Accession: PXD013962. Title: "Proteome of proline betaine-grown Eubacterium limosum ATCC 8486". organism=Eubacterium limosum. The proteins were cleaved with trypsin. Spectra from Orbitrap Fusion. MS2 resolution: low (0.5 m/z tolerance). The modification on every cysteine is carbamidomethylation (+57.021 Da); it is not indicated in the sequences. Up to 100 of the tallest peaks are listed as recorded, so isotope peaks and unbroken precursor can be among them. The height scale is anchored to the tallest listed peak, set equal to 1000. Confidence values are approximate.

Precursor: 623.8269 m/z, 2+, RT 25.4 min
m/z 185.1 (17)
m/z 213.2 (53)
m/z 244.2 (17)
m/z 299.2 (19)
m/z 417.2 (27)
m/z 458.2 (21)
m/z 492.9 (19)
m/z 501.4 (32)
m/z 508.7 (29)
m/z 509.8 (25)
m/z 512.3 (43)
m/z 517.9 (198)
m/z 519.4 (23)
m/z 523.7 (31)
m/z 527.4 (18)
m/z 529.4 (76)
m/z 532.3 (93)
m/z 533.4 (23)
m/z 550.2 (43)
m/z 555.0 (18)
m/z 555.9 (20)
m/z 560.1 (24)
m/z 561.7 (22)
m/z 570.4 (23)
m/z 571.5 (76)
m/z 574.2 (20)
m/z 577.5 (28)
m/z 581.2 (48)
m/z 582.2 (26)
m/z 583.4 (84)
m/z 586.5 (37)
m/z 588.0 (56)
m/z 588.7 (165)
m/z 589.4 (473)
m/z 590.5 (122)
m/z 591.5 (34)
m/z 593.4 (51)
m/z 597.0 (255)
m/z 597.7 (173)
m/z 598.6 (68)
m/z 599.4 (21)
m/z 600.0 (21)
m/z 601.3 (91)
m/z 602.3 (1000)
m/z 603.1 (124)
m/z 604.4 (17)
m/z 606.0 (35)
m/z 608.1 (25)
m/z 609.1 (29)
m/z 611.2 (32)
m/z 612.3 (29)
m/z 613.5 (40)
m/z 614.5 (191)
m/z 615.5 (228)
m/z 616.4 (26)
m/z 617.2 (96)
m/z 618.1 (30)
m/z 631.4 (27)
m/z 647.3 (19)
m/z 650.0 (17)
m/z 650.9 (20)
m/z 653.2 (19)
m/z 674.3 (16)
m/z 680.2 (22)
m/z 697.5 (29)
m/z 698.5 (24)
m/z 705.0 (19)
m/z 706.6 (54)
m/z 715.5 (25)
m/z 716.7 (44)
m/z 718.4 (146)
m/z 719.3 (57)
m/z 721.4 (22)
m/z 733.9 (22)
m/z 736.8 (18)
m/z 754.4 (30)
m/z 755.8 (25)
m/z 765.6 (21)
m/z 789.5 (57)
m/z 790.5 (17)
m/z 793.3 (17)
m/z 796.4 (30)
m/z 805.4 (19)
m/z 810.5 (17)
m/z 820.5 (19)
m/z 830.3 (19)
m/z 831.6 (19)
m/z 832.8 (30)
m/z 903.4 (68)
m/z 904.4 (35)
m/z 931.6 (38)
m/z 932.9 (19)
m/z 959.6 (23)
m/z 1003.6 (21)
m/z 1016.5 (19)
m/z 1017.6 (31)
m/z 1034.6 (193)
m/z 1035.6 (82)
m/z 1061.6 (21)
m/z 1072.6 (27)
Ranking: {"IVMNASVDEIR": 0.99}
Elemental formula: C52H91N15O18S
Precursor error: +0.4 ppm
Bonds covered: 8 of 10
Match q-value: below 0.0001
Residues the ladder does not order: I1-V2, M3-N4
Assignments: b2 (213.2), y3 (417.2), a5 (501.4), b5-NH3 (512.3), y9²⁺ (517.9), b5 (529.4), y4 (532.3), y4 13C (533.4), y5-H2O (613.5), b6 (616.4), y5 (631.4), b7-H2O (697.5), b7 (715.5), y6 (718.4), y6 13C (719.3), y7 (789.5), y7 13C (790.5), b9 (959.6), y9-NH3 (1017.6), y9 (1034.6), y9 13C (1035.6), b10 (1072.6)